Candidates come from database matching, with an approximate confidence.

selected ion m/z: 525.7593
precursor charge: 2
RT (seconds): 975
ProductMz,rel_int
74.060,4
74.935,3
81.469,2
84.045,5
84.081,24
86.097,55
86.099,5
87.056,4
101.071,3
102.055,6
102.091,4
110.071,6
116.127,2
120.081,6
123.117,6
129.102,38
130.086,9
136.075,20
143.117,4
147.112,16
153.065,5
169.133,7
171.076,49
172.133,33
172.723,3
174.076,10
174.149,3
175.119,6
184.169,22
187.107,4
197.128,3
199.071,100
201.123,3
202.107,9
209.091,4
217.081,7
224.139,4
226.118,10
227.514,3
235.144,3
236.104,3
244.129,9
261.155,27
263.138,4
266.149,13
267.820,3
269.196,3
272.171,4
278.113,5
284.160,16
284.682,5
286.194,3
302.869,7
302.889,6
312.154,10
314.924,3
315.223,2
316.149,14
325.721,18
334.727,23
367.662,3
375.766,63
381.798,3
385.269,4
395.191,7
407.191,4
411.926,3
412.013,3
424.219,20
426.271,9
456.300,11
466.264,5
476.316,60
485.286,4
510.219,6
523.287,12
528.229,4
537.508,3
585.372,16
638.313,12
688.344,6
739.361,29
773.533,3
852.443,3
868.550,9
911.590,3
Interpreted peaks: {"imm T": 74.060, "imm K-NH3": 84.081, "imm L/I": 86.097, "imm N": 87.056, "y1-H2O": 129.102, "y1-NH3": 130.086, "imm Y": 136.075, "y1": 147.112, "a2": 171.076, "b2": 199.071, "int(TD)": 217.081, "int(VY-CO)": 235.144, "y2-NH3": 244.129, "y2": 261.155, "int(VY)": 263.138, "int(YN)": 278.113, "a3": 284.160, "b3": 312.154, "int(TDV)": 316.149, "b4-H2O": 395.191, "y3-NH3": 407.191, "y3": 424.219, "b5-H2O": 510.219, "y4": 523.287, "b5": 528.229, "y5": 638.313, "y6": 739.361, "y7": 852.443}
Sequence: [+26.0157]-DGLTDVYNK [0.85]
Modifications: an acetaldehyde adduct on the N-terminus | Calculated mass: 1049.5029 Da | Precursor error: +1.1 ppm | Share of listed intensity explained: 52% | Cleavages seen: 7 of 8 | From protein: Acetyl-CoA acetyltransferase, mitochondrial (Acat1, Q8QZT1) | Position in protein: 179-187 | Taxon: Mus musculus

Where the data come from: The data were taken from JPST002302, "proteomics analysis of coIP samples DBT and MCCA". This sample is of Mus musculus origin. Protein cleavage by trypsin. Spectra were acquired by HCD fragmentation; the instrument was Q Exactive.